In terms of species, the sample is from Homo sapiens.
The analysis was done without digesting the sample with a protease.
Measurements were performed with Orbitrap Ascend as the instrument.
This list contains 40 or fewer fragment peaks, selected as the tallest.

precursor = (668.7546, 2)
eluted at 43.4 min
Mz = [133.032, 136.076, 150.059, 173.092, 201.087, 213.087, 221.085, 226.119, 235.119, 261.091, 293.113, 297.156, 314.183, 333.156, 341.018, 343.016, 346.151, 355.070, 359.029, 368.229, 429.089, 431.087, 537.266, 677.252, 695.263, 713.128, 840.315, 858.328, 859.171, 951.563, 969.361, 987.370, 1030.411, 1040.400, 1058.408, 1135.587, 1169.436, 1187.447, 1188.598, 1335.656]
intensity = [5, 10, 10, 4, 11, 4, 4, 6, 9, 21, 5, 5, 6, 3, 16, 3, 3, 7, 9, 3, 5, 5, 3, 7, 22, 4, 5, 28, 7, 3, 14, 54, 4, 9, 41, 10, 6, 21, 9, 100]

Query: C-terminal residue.
It is methionine (M).

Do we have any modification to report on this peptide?
No, nothing to report.

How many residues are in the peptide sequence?
11 amino acid residues.

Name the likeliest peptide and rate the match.
HPEDSEYEAEM - 90%; alternatively HPESDEYEAEM - 5%
The order of two neighbouring residues is in doubt.

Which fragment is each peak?
150.06 → y1+
235.12 → b2+
695.26 → b6+
858.33 → b7+
987.37 → b8+
1058.41 → b9+
1187.45 → b10+
261.09 → y2-H2O+
346.15 → b3-H2O+
677.25 → b6-H2O+
840.32 → b7-H2O+
969.36 → b8-H2O+
1040.40 → b9-H2O+
1169.44 → b10-H2O+
1030.41 → a9+
173.09 → internal EA-CO
201.09 → internal EA
293.11 → internal EY
136.08 → imm Y

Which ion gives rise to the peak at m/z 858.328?
Peak at m/z 858.328, assigned b7+: the first 7 residues (HPEDSEY), charge 1+.

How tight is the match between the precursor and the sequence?
Calculated m/z: 668.7535; error: +1.6 ppm.

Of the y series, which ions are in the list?
y1.

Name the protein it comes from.
Ubiquitin carboxyl-terminal hydrolase 16 (USP16, Q9Y5T5), residues 475 to 485.